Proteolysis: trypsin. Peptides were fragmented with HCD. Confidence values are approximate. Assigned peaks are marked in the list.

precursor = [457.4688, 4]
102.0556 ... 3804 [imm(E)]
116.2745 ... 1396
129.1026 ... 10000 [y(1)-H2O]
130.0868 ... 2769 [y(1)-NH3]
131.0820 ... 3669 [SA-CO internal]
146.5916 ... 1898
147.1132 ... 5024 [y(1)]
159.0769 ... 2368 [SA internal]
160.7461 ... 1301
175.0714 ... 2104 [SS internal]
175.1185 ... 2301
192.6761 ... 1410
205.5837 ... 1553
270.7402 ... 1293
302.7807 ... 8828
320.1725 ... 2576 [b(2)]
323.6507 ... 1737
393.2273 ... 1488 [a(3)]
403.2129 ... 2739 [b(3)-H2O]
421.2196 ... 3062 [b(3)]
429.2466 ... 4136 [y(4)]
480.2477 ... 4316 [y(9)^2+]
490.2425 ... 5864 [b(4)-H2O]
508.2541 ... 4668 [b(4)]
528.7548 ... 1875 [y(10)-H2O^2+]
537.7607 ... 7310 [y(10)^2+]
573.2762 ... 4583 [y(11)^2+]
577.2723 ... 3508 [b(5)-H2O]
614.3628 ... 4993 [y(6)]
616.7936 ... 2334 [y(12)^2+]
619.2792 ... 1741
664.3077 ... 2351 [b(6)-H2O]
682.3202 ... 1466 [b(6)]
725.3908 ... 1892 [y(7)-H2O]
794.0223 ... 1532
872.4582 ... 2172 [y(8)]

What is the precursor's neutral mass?
1825.846 Da. Working: subtract the proton mass 1.00728 from the m/z, then multiply by 4.

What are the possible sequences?
RYTSSSADSEEGKGPQK, 99%

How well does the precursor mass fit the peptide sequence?
Error +1.0 ppm vs. calculated m/z 457.4683.

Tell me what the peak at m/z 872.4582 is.
The peak at m/z 872.4582 belongs to y(8), i.e. the last 8 residues (EEGKGPQK), charge 1+.

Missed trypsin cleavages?
The sequence shows 2: after R1 and K13.